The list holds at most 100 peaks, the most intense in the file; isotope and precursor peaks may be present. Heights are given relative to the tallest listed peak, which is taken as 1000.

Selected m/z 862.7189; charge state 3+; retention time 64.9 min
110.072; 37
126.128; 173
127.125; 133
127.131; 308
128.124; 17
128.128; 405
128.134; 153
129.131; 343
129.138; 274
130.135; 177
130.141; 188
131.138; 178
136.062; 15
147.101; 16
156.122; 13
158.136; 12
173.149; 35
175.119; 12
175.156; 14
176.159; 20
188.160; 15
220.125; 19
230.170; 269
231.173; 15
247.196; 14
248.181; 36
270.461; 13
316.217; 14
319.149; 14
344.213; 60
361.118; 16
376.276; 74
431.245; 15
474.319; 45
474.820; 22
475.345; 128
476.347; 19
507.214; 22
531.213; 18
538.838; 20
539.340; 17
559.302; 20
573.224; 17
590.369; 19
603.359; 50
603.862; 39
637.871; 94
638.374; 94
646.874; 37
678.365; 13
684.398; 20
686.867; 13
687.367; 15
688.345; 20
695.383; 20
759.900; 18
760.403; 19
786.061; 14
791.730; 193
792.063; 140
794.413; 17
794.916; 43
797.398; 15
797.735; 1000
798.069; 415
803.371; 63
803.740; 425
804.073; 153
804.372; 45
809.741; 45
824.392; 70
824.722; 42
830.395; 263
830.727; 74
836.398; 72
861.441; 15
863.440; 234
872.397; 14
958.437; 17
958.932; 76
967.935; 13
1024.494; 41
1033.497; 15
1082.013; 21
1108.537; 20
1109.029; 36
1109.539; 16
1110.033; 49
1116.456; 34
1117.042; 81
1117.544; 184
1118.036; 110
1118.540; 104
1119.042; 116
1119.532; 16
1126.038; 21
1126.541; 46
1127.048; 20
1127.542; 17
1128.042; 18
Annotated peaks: tag reporter (128.128), tag reporter (129.131), tag reporter (127.131), tag reporter (129.138), intact tag (230.170), tag reporter (130.141), tag reporter (131.138), tag reporter (130.135), tag reporter (126.128), tag reporter (128.134), tag reporter (127.125), y2 (475.345), y7-98^2 isotope (638.374), y7-98^2 (637.871), y1 (376.276), b5 (803.371), b1 (344.213), y6^2 (603.359), b5 isotope (804.372), y4^2 (474.319), y6^2 isotope (603.862), b8-98 (1116.456), y4^2 isotope (474.820), b4 (688.345), y5^2 (538.838), b3 (559.302), y8-98^2 (695.383), y2 isotope (476.347), y3 (590.369), y9-98^2 isotope (760.403), y9-98^2 (759.900), tag reporter (128.124), y5^2 isotope (539.340), b2 (431.245), intact tag isotope (231.173), b6-98 (872.397), a1 (316.217)
Best hit: [TMT6plex]-NSQEDS[Phospho]EDS[Phospho]EEK[TMT6plex]DVK[TMT6plex] (confident)
Chemical formula: C91[13C]12H169N22[15N]3O47P2
Theoretical neutral mass: 2585.1392 Da
Error: -1.7 ppm
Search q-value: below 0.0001
Taxon: Mus musculus
Measured neutral mass: 2585.135 Da

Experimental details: The biological source of the sample is Mus musculus. Protein digestion was performed with trypsin. For these spectra the fragmentation method was HCD.